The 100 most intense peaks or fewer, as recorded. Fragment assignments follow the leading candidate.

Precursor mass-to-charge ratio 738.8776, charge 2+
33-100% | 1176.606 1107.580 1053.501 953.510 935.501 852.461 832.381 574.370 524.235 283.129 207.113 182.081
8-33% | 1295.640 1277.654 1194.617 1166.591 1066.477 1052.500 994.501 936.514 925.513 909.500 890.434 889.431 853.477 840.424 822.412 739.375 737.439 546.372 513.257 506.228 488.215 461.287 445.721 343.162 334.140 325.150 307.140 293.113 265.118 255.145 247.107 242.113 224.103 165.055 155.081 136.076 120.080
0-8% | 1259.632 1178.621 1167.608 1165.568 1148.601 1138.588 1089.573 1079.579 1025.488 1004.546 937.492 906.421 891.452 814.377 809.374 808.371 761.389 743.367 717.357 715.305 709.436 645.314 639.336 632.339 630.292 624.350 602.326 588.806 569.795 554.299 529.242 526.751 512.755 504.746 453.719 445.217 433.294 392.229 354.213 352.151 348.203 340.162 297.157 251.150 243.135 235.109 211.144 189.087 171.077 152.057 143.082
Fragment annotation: 136.076 -> imm Y, 155.081 -> internal PG, 171.077 -> internal ST-H2O, 182.081 -> y1, 189.087 -> internal ST, 211.144 -> b2, 224.103 -> internal PGS-H2O, 242.113 -> internal PGS, 251.150 -> internal LH, 265.118 -> y2-H2O, 283.129 -> y2, 343.162 -> internal TPGS, 348.203 -> internal PLH, 352.151 -> y3-H2O, 433.294 -> a4, 461.287 -> b4, 506.228 -> y5-H2O, 524.235 -> y5, 529.242 -> internal HLYD, 554.299 -> b10^2, 574.370 -> b5, 588.806 -> b11-H2O^2, 624.350 -> internal PLHLY, 639.336 -> b12-H2O^2, 739.375 -> internal PLHLYD, 852.461 -> b7, 925.513 -> a8, 935.501 -> b8-H2O, 953.510 -> b8, 1089.573 -> b10-H2O, 1107.580 -> b10, 1176.606 -> b11-H2O, 1194.617 -> b11, 1277.654 -> b12-H2O
Top hit: LPLHLYDTPGSTY (prob. 99%)
Mods: none
Elemental formula: C69H101N15O21
Calculated mass: 1475.7296 Da
Explained intensity: 51%
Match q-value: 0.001
Source protein: E3 ubiquitin-protein ligase HECTD1 (HECTD1, Q9ULT8)
Protein positions: 978-990
Neutral mass: 1475.741 Da
Stretches of unproven order: L1-P2, L3-H4, Y6-D7, P9-G10

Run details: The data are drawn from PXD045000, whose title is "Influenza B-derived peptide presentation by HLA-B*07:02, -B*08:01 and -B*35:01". The biological material was derived from Homo sapiens. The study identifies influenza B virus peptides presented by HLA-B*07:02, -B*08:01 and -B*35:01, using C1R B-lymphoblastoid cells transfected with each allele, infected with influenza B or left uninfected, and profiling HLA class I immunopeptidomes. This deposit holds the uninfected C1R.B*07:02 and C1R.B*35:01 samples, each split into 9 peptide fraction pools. No protease was added before measurement. For these measurements the instrument was Q Exactive.